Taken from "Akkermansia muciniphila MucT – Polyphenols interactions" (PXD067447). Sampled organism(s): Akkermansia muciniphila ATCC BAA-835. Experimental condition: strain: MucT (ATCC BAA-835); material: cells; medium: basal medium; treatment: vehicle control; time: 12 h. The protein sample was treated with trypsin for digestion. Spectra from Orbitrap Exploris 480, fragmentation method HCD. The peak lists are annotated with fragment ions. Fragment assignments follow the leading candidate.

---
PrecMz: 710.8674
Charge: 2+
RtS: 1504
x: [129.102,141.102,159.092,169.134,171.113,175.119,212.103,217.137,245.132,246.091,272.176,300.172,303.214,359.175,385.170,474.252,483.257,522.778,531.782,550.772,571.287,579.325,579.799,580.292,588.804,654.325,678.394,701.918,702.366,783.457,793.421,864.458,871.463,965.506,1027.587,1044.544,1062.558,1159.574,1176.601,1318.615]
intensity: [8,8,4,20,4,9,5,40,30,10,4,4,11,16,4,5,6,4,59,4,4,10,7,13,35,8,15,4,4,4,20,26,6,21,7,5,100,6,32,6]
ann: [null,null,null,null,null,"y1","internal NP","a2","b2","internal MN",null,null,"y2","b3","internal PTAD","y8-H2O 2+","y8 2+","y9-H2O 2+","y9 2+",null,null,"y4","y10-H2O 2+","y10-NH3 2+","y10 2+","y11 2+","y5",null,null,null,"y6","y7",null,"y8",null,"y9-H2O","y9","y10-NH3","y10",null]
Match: LMNPTADVFEKR
Estimated probability: 99%
Mass error: +1.6 ppm
Bonds covered: 10 of 11
Species: Akkermansia muciniphila
Measured neutral mass: 1419.720 Da
Stretches of unproven order: F9-E10